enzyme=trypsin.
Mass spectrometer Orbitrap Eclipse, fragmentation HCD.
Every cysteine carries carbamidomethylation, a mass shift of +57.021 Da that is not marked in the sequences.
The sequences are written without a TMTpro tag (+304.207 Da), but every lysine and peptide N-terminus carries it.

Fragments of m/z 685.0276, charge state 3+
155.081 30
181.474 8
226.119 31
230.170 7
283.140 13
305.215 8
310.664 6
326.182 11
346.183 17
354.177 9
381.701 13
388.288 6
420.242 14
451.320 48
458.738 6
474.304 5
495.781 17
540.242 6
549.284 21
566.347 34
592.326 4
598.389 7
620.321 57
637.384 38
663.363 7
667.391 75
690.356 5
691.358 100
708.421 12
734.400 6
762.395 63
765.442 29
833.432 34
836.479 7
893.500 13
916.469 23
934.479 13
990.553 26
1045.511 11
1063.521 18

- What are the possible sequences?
  DEAAAATEPGAGAADK
ID confidence: firm, 99%

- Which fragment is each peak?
    691.358 b4
  762.395 b5
  620.321 b3
  451.320 y1
  637.384 y3
  566.347 y2
  833.432 b6
  226.119 int. PGA
  155.081 int. PG
  765.442 y5
  990.553 y8
  916.469 b7-H2O
  549.284 b2
  1063.521 b8
  495.781 y8^2
  420.242 b1
  283.140 int. PGAG
  934.479 b7
  893.500 y7
  708.421 y4
  1045.511 b8-H2O
  354.177 int. PGAGA
  305.215 cleaved tag
  663.363 a4
  836.479 y6
  734.400 a5
  592.326 a3

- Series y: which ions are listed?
  y1, y2, y3, y4, y5, y6, y7 and y8.

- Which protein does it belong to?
  Myristoylated alanine-rich C-kinase substrate (Marcks, P26645, Mus musculus), residues 86 to 101.

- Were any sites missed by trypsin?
  None.

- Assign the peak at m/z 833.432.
  The ion at m/z 833.432 is b6, corresponding to the first 6 residues (DEAAAA), charge 1+.